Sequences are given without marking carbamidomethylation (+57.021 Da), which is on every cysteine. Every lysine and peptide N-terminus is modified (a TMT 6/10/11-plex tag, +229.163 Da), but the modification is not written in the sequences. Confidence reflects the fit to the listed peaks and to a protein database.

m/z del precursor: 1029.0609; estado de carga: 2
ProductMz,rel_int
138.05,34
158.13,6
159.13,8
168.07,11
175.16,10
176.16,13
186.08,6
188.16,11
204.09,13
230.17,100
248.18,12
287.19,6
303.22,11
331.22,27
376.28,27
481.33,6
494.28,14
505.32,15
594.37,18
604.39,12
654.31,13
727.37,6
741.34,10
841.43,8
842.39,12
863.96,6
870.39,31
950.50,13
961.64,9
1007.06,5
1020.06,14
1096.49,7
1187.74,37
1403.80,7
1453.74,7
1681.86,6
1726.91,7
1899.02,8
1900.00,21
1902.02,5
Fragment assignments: 376.28: y1, 505.32: y2, 604.39: y3, 961.64: y4, 1187.74: y6, 594.37: y6(2+), 1403.80: y8, 1726.91: y10, 863.96: y10(2+), 331.22: b1, 494.28: b2, 654.31: b3, 741.34: b4, 870.39: b5, 1096.49: b7, 1453.74: b8, 727.37: b8(2+), 1681.86: b10, 841.43: b10(2+), 303.22: a1, 842.39: a5, 1020.06: precursor-18(2+), 230.17: intact tag
Possible peptides:
1. TYCSEPEKVEK [99%]
Formula: C82[13C]12H152N17[15N]3O28S
Precursor error: -2.3 ppm
Matched intensity: 68%
Backbone bonds with an ion: 9 of 10
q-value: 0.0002
From protein: ferroxidase (CP, A0A3Q1NJB1)
Residues: 238-248
Species: Bos taurus
Residues the ladder does not order: P6-E7

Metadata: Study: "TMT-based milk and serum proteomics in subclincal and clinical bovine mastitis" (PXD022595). Species of origin: Bos taurus. Naturally occurring bovine mastitis was studied by quantifying milk and serum proteome changes in healthy cows, cows with subclinical mastitis and cows with clinical mastitis. Samples from individual cows were TMT sixplex labelled together with a pooled internal standard and analysed by shotgun LC-MS/MS; these runs are the serum sets. Sample details: material: serum. The protease here was trypsin. Data acquired on Q Exactive.